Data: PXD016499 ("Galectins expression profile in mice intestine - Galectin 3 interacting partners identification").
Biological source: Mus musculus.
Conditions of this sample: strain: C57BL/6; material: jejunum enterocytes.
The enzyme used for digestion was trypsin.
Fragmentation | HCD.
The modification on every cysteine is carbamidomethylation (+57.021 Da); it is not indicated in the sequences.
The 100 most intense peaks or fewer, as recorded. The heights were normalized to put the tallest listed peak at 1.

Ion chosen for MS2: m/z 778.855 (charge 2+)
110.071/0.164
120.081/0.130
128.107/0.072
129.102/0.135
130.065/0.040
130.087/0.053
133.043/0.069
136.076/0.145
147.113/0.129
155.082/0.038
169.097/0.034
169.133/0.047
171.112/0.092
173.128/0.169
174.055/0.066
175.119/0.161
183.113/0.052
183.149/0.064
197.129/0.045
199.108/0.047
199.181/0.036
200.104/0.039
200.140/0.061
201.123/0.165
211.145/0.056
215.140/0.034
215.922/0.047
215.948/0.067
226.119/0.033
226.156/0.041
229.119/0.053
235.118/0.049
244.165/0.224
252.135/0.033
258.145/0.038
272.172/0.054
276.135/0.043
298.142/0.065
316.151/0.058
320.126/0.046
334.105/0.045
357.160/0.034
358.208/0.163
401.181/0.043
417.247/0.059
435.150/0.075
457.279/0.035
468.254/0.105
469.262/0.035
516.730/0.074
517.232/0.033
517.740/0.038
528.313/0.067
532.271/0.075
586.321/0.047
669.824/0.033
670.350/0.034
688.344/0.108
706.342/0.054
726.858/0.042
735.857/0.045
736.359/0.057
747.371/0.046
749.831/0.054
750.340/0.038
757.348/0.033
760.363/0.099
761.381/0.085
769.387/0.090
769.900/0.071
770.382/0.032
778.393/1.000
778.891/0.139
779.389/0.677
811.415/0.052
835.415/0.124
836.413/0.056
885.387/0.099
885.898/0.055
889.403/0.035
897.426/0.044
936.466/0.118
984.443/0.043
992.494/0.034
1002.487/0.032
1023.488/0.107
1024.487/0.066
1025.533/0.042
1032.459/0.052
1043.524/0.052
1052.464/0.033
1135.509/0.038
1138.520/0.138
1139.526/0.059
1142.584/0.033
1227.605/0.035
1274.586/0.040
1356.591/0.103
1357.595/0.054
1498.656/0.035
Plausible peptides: {"VTW[Dioxidation]DSTFCAVNPK": "90%"}
Molecular formula: C68H101N17O23S
Monoisotopic mass: 1555.6977 Da
Intensity explained: 30%
Source protein: Coronin-1B (Coro1b, Q9WUM3)
Observed mass: 1555.695 Da
Stretches of unproven order: V1-T2
Explained peaks: Imm-F (120.081), y1-H2O (129.102), y1-NH3 (130.087), Imm-C(cam) (133.043), y1 (147.113), a2 (173.128), b2-H2O (183.113), b2 (201.123), y2-H2O (226.156), y2 (244.165), y3 (358.208), b3-H2O (401.181), internal TW[Dioxidation]D (435.150), y4 (457.279), y5 (528.313), y6 (688.344), y7 (835.415), y7 M+1 (836.413), y8 (936.466), y9 (1023.488), y9 M+1 (1024.487), y10 (1138.520), y10 M+1 (1139.526), y11 (1356.591), y11 M+1 (1357.595)